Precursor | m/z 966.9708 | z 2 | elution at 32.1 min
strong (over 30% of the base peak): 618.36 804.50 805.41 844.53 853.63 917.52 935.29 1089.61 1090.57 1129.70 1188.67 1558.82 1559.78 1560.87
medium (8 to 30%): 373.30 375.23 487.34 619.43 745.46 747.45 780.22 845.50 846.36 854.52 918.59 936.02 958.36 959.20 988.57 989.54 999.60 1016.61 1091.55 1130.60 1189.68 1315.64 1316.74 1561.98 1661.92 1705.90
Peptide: VQM[+15.9949]PC[+57.0215]LVTALGEMNTPR
Confidence: firm
Not ruled out: nothing close
PTMs: oxidation on M3 and carbamidomethylation on C5; Calculated monoisotopic mass: 1931.9267 Da; Error: +0.2 ppm; Intensity explained: 86%; Bond coverage: 12 of 16
Annotated peaks:
373.30 → y_3
487.34 → y_4
618.36 → y_5
747.45 → y_6
804.50 → y_7
917.52 → y_8
988.57 → y_9
1089.61 → y_10
1188.67 → y_11
1558.82 → y_14
780.22 → y_14^2
1705.90 → y_15
853.63 → y_15^2
375.23 → b_3
745.46 → b_6
844.53 → b_7
1016.61 → b_9
1129.70 → b_10
1315.64 → b_12
1661.92 → b_15
999.60 → b_9-NH3
958.36 → precursor-H2O^2
619.43 → y_5 13C
805.41 → y_7 13C
845.50 → b_7 13C
918.59 → y_8 13C
989.54 → y_9 13C
1090.57 → y_10 13C
1130.60 → b_10 13C
1189.68 → y_11 13C
1316.74 → b_12 13C
1559.78 → y_14 13C

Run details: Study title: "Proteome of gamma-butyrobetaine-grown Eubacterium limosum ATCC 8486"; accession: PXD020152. Sample from Eubacterium limosum. enzyme=trypsin. MS used: Orbitrap Fusion. Low-resolution MS/MS; allow 0.5 m/z on fragment masses.